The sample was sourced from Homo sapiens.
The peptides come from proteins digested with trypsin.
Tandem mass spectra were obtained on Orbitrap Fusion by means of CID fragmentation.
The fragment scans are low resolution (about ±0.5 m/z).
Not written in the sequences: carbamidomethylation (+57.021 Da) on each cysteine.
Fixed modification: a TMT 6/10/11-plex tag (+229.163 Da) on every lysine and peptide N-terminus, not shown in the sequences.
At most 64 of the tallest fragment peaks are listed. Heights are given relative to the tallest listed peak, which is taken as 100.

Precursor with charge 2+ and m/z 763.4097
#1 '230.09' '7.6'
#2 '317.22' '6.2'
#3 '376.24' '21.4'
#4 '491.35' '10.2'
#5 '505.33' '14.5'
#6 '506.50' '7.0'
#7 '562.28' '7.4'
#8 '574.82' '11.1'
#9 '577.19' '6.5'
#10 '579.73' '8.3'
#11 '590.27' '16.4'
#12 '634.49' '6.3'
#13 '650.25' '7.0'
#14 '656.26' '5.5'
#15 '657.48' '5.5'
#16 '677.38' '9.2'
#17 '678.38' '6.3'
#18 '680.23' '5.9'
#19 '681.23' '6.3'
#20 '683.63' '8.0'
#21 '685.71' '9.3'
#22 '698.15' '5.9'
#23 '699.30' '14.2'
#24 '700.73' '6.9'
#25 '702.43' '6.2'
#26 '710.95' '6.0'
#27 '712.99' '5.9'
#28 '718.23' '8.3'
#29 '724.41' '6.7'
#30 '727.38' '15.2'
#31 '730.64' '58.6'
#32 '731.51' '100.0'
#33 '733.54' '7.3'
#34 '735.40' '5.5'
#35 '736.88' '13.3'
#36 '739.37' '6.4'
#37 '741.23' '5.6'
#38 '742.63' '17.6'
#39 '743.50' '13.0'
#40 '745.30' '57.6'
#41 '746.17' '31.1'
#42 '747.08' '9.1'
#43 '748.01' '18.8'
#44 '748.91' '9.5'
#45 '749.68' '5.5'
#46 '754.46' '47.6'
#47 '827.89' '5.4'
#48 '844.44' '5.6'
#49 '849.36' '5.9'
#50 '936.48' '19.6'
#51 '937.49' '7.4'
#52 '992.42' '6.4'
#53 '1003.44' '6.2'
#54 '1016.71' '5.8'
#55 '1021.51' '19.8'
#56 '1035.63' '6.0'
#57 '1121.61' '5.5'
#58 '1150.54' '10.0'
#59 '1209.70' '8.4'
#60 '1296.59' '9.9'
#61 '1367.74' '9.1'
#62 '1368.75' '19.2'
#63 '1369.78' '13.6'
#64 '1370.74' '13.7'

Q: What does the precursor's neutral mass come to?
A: With 1.00728 as the proton mass, (m/z − 1.00728) × 2 = 1524.805 Da.

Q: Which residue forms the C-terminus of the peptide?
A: The residue is lysine (K).

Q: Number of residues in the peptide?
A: The peptide has 10 residues.

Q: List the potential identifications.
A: SSSVSSQEEK
Confidence in the match: secure

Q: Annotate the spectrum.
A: b1 317.22; y1 or a2 376.24; b3 491.35; y2 505.33; b4 590.27; y3 634.49; b5 677.38; y4-17 745.30; y4-17 isotope 746.17; prec-18^2+ 754.46; y5 849.36; y6 936.48; y6 isotope 937.49; b8-18 1003.44; b8 1021.51; y7 1035.63; b9 1150.54; y9 1209.70

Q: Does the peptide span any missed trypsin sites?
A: None.

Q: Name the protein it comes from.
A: Tuberin (TSC2, P49815), residues 1336 to 1345.

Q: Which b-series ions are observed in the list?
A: b1, b3, b4, b5, b8 and b9.

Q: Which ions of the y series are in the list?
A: y2, y3, y5, y6, y7 and y9.